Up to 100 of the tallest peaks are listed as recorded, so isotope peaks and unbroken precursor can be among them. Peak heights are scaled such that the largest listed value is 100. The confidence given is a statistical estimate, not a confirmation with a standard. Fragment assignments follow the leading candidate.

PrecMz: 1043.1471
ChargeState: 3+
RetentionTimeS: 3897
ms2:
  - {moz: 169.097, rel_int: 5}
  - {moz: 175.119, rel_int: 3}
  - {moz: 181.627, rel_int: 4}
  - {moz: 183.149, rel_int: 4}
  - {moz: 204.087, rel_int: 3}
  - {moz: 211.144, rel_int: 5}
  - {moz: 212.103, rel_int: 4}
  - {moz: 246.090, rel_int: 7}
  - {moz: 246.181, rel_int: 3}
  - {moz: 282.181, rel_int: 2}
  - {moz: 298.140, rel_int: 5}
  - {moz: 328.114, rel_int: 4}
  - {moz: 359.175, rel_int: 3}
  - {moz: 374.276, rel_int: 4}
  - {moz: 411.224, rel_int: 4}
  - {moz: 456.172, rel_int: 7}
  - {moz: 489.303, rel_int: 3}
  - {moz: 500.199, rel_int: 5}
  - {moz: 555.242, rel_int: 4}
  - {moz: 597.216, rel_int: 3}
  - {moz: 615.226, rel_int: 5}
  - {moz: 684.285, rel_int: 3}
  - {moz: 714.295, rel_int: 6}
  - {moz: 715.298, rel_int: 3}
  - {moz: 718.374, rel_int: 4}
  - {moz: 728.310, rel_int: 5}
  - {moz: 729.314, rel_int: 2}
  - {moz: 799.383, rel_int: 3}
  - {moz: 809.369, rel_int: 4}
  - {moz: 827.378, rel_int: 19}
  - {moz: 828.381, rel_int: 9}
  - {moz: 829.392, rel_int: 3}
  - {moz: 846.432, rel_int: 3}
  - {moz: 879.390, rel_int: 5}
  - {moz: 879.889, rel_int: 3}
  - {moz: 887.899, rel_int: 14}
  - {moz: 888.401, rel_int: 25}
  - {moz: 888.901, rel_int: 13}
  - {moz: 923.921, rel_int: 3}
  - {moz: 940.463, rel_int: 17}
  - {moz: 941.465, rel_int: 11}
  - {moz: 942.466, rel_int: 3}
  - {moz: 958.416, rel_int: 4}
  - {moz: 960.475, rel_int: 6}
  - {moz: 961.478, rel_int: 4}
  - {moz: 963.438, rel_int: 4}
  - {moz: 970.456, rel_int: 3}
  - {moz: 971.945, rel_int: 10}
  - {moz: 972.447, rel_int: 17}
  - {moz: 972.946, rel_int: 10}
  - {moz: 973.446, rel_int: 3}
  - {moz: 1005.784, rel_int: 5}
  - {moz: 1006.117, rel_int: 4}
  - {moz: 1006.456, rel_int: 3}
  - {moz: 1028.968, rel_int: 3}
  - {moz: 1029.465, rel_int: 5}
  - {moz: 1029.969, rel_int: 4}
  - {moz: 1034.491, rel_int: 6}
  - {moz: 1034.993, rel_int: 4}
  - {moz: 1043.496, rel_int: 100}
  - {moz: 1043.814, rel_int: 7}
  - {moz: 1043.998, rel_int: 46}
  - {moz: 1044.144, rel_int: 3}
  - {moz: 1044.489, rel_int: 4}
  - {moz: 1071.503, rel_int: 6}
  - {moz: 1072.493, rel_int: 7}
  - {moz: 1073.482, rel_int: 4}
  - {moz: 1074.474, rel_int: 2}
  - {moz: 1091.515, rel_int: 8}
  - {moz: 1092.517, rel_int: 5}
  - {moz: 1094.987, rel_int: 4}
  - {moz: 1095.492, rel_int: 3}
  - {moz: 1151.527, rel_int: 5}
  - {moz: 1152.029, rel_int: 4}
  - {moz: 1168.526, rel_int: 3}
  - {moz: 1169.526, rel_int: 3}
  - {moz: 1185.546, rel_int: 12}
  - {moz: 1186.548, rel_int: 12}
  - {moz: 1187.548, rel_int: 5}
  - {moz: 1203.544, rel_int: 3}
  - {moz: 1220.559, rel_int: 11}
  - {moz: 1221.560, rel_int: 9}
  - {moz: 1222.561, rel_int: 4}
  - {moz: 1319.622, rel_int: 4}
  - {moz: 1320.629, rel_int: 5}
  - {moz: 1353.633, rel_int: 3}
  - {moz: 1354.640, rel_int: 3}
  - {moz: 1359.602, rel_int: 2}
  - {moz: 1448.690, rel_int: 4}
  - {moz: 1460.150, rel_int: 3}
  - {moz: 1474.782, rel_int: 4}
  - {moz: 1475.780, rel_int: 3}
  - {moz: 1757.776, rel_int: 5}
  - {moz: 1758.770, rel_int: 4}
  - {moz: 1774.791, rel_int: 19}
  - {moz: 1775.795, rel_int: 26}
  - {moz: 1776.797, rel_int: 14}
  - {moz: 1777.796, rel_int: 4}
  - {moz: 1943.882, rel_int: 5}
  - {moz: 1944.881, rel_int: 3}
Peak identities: 246.181 = y2; 374.276 = y3; 489.303 = y4; 718.374 = y6; 846.432 = y7; 960.475 = y8; 1091.515 = y9; 1220.559 = y10; 1319.622 = y11; 1774.791 = y15; 887.899 = y15 2+; 971.945 = y17 2+; 1028.968 = y18 2+; 211.144 = b2; 282.181 = b3; 411.224 = b4; 728.310 = b7; 827.378 = b8; 940.463 = b9; 1071.503 = b10; 1185.546 = b11; 1353.633 = b13; 1757.776 = y15-NH3; 879.390 = y15-NH3 2+; 963.438 = y17-NH3 2+; 809.369 = b8-H2O; 1168.526 = b11-NH3; 183.149 = a2; 799.383 = a8; 169.097 = PA internal; 212.103 = NP internal; 246.090 = MN internal; 298.140 = PAE internal; 328.114 = PDD internal; 359.175 = LMN internal; 456.172 = PDDQ internal; 500.199 = PAESD internal; 555.242 = PDDQV internal; 615.226 = PAESDD internal; 684.285 = PDDQVE internal; 729.314 = b7 13C; 828.381 = b8 13C; 879.889 = y15-NH3 2+ 13C; 888.401 = y15 2+ 13C; 888.901 = y15 2+ 13C2; 941.465 = b9 13C; 942.466 = b9 13C2; 961.478 = y8 13C; 972.447 = y17 2+ 13C; 972.946 = y17 2+ 13C2; 973.446 = y17 2+ 13C3; 1029.465 = y18 2+ 13C; 1029.969 = y18 2+ 13C2; 1092.517 = y9 13C; 1169.526 = b11-NH3 13C; 1186.548 = b11 13C; 1187.548 = b11 13C2; 1221.560 = y10 13C; 1222.561 = y10 13C2; 1320.629 = y11 13C; 1354.640 = b13 13C; 1758.770 = y15-NH3 13C; 1775.795 = y15 13C; 1776.797 = y15 13C2; 1777.796 = y15 13C3
Call: LPAESDDVLMNPAPDDQVEMNQNDDKVK
ID confidence: 95%
PTMs: none
Elemental formula: C129H207N35O51S2
Precursor mass error: +2.3 ppm
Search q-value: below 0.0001

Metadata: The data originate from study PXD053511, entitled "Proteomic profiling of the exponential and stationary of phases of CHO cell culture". The sample derives from Cricetulus griseus. Conditions of this sample: strain: CHO-K1GS (non-antibody producing); material: cell pellet; medium: CD FortiCHO with 4 mM L-glutamine; treatment: cycloheximide before harvest; dose: 100 µg/ml for 5 min; time: 96 h (exponential phase). For digestion, trypsin was used. MS2 spectra: HCD, acquired on Orbitrap Eclipse.